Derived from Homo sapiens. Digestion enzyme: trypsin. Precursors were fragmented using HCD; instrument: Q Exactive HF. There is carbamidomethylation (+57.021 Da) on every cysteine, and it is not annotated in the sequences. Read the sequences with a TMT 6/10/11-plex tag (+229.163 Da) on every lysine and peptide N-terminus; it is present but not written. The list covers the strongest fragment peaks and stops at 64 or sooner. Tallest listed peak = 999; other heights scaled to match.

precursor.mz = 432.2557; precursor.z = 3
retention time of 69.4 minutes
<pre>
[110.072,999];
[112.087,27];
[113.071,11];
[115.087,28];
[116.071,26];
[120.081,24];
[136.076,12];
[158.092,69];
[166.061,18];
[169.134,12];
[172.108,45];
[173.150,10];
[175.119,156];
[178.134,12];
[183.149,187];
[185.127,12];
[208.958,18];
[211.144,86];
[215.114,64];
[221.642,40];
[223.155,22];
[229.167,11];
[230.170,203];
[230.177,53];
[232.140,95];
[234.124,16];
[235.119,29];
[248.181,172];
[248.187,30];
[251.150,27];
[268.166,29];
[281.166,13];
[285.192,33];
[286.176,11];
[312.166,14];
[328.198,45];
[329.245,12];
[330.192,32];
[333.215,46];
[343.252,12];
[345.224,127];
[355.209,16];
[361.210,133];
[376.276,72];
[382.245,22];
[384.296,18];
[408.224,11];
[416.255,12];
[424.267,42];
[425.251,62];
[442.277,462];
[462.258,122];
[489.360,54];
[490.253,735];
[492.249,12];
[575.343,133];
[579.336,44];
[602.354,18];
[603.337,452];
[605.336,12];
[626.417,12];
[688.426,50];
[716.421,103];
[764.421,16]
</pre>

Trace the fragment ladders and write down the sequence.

The 3+ precursor ion, m/z 432.2557, has neutral mass 1293.745 Da.

y ions: C-terminus first, starting mass water plus a proton (19.018):
y1 175.119: +156.101 = R
y2 232.140: +57.021 = G
y3 345.224: +113.084 = L/I
y4 442.277: +97.053 = P
y5 579.336: +137.059 = H
From the end of the y ladder to the whole peptide (MH+): 715.42 = an unresolved gap

b-ion series, N-terminus onward, starting at 1.007 (a proton):
b1 361.210: +360.203 = M with the terminal +229.16
b2 490.253: +129.043 = E
b3 603.337: +113.084 = L/I
b4 716.421: +113.084 = L/I

So the match is MELLHPLGR, and its mass works out to 1293.743 Da. The ladders do not distinguish L from I.

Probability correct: 99%
Ion assignments: 175.119 is y1, 232.140 is y2, 345.224 is y3, 442.277 is y4, 221.642 is y4^2, 579.336 is y5, 361.210 is b1, 490.253 is b2, 603.337 is b3, 716.421 is b4, 158.092 is y1-NH3, 215.114 is y2-NH3, 328.198 is y3-NH3, 424.267 is y4-H2O, 425.251 is y4-NH3, 333.215 is a1, 462.258 is a2, 575.343 is a3, 688.426 is a4, 183.149 is int. PL-CO, 211.144 is int. PL, 223.155 is int. LH-CO, 235.119 is int. HP, 251.150 is int. LH, 268.166 is int. PLG, 110.072 is imm(H), 112.087 is imm(R-NH3), 230.170 is tag ion